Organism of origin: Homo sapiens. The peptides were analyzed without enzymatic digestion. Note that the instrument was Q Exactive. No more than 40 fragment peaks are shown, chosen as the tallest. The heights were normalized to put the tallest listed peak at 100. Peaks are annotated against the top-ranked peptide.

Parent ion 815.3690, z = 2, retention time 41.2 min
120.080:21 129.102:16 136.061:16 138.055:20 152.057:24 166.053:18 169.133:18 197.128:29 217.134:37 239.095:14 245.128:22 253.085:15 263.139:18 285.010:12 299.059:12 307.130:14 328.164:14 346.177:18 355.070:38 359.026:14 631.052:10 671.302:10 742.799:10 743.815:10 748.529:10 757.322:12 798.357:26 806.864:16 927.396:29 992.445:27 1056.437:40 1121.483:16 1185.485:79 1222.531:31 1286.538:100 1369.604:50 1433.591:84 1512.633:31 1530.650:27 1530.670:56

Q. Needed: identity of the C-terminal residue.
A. That is methionine (M).

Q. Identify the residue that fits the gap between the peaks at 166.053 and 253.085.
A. They sit 87.032 apart, and that matches serine (S) (residue mass 87.032).

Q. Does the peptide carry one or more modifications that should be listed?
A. Yes (oxidation on M13).

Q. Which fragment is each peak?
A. [(166.053, "y1 +M(ox)"), (253.085, "y2 +S"), (798.357, "y6"), (927.396, "y7 +E"), (1056.437, "y8 +E"), (1185.485, "y9 +E"), (1286.538, "y10 +T"), (1433.591, "y11 +F"), (1530.650, "y12 +P"), (197.128, "b2 +VP"), (992.445, "y8-CH4SO"), (1121.483, "y9-CH4SO"), (1222.531, "y10-CH4SO"), (1369.604, "y11-CH4SO"), (1512.633, "y12-H2O"), (757.322, "y12-NH3++"), (169.133, "a2"), (217.134, "internal PF-CO"), (245.128, "internal PF"), (328.164, "internal PFT-H2O"), (346.177, "internal PFT"), (120.080, "Imm-F")]

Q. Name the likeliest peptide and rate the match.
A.
* VPFTEEEQRNFSM(ox), secure, 99%

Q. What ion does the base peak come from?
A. Peak at m/z 1286.538, assigned y10: the last 10 residues (TEEEQRNFSM), charge 1+.